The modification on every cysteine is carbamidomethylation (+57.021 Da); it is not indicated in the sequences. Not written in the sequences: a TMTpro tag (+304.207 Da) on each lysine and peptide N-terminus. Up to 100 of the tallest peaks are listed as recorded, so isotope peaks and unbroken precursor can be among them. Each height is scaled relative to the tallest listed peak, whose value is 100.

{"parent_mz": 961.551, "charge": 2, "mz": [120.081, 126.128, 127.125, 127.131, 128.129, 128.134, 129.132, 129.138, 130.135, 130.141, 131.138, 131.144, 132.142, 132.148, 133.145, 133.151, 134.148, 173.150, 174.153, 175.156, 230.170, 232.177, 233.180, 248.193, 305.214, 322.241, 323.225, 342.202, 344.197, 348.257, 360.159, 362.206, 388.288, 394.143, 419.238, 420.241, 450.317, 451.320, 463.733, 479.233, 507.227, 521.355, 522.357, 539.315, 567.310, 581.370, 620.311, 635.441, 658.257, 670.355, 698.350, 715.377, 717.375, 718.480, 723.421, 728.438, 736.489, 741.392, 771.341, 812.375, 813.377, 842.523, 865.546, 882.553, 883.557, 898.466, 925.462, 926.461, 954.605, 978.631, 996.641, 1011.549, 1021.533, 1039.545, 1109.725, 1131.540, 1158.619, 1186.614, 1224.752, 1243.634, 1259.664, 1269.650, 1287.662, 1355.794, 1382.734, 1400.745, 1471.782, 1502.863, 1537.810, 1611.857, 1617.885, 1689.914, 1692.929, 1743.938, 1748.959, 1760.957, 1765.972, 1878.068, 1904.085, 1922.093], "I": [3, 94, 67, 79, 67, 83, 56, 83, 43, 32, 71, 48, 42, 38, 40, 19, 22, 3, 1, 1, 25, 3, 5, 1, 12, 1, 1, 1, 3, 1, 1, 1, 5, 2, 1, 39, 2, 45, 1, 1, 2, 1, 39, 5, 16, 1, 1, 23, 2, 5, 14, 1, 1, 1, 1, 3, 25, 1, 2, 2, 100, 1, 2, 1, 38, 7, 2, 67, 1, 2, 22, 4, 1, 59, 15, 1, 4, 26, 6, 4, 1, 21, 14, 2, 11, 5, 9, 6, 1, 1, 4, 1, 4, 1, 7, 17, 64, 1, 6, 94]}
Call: DFMDIIFTLAK (near certain)
Modifications: only the fixed ones; Share of listed intensity explained: 90%; Bond coverage: 10 of 10; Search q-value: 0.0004; Observed mass: 1921.087 Da; Stretches of unproven order: none
Assignments: 813.377 [b4], 1922.093 [p], 126.128 [reporter ion], 128.134 [reporter ion], 129.138 [reporter ion], 127.131 [reporter ion], 131.138 [reporter ion], 127.125 [reporter ion], 128.129 [reporter ion], 926.461 [b5], 1039.545 [b6], 129.132 [reporter ion], 131.144 [reporter ion], 451.320 [y1], 130.135 [reporter ion], 132.142 [reporter ion], 133.145 [reporter ion], 420.241 [b1], 522.357 [y2], 132.148 [reporter ion], 883.557 [y5], 130.141 [reporter ion], 1186.614 [b7], 736.489 [y4], 635.441 [y3], 134.148 [reporter ion], 996.641 [y6], 1269.650 [b8-H2O], 133.151 [reporter ion], 567.310 [b2], 1109.725 [y7], 1287.662 [b8], 698.350 [b3], 305.214 [whole tag], 1382.734 [b9-H2O], 1471.782 [b10], 898.466 [a5], 1224.752 [y8], 1502.863 [y10], 539.315 [a2], 1400.745 [b9], 670.355 [a3], 1011.549 [a6], 1158.619 [a7], 120.081 [F immonium], 344.197 [IFT-H2O internal], 394.143 [FMD internal], 1355.794 [y9], 865.546 [y5-H2O], 507.227 [FMDI internal], 978.631 [y6-H2O], 1021.533 [b6-H2O], 362.206 [IFT internal], 342.202 [DII internal], 718.480 [y4-H2O], 1259.664 [a8], 360.159 [MDI internal]

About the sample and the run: Sample species: Python bivittatus. Sample conditions: material: heart ventricle tissue; mixed: pooled feeding timepoints (TMT multiplex). Cleaved with trypsin. Source instrument: Q Exactive HF-X. The software merged each recognised isotope cluster into one peak at charge 1.